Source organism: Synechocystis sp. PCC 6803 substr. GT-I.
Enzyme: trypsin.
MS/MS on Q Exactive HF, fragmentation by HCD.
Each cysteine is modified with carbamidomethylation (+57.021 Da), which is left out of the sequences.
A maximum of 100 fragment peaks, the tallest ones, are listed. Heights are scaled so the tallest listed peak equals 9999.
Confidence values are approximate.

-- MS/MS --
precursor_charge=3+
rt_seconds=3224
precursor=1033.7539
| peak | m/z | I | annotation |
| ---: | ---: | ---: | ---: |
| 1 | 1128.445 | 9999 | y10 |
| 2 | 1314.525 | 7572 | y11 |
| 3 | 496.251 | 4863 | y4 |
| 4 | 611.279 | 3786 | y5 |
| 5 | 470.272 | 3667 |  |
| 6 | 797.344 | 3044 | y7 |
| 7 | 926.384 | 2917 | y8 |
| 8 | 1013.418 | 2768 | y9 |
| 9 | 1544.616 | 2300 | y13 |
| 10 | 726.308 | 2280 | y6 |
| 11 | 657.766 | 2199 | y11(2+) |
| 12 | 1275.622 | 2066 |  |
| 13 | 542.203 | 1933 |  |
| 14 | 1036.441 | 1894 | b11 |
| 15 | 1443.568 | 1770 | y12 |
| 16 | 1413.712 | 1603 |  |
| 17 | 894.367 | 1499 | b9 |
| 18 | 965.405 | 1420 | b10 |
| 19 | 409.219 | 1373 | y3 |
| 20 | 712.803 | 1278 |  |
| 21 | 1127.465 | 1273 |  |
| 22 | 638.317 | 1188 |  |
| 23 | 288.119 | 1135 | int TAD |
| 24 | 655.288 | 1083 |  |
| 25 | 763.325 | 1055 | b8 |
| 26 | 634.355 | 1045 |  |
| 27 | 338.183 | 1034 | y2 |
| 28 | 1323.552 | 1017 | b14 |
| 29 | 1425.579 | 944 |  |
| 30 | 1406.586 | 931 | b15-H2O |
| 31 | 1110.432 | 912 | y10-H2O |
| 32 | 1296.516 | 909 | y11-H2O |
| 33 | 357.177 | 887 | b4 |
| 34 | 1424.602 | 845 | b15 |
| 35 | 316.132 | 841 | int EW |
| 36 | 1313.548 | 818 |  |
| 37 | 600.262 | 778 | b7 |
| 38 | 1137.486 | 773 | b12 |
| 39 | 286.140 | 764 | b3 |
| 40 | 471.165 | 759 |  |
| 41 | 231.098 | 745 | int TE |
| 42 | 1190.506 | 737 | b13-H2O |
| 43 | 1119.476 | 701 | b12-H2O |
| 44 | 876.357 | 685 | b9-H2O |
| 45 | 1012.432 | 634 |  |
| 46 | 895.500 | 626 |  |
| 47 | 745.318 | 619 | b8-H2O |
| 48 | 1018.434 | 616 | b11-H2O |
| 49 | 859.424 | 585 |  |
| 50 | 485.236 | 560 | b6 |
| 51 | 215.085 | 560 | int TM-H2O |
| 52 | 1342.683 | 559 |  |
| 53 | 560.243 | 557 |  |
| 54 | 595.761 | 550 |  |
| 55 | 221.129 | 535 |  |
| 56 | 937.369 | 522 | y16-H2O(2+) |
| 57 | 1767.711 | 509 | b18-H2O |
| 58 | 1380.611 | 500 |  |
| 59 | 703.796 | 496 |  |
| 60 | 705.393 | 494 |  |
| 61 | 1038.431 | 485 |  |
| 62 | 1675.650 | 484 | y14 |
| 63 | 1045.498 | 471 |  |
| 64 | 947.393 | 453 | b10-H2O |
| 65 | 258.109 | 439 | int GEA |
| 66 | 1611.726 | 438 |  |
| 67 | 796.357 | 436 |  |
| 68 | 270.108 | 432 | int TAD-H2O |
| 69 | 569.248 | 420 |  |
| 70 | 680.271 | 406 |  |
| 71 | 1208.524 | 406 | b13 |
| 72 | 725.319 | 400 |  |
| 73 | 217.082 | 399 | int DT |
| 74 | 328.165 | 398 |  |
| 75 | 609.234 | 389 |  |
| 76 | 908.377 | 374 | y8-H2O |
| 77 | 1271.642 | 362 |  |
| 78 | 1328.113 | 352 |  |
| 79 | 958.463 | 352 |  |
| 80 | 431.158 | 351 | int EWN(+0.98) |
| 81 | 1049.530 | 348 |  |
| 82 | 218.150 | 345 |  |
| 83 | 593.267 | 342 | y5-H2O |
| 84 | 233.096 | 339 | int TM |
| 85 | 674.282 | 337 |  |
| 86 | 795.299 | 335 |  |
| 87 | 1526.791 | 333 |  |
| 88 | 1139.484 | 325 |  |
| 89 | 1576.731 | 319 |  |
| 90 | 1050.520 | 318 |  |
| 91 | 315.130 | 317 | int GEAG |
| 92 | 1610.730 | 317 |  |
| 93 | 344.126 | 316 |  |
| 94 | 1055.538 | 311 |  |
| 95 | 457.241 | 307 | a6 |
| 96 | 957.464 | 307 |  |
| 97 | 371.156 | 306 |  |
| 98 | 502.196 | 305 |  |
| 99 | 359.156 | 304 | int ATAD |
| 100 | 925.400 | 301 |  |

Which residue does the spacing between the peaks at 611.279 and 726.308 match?
That is a gap of 115.029, so it matches aspartate (D) (residue mass 115.027).

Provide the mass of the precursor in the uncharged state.
3098.240 Da, found by subtracting 1.00728 from the m/z and multiplying the difference by 3.

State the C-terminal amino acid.
R, that is, arginine.

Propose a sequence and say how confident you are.
VGEAGADYMAATADTMTEWN(+0.98)SEADN(+0.98)SAYR
Probability: 98%

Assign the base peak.
The annotation at m/z 1128.445 is y10, which stands for the last 10 residues (NSEADNSAYR), charge 1+.

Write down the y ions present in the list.
y2, y3, y4, y5, y6, y7, y8, y9, y10, y11, y12, y13 and y14.

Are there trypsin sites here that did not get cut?
Missed sites: 0.

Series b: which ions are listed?
b3, b4, b6, b7, b8, b9, b10, b11, b12, b13, b14 and b15.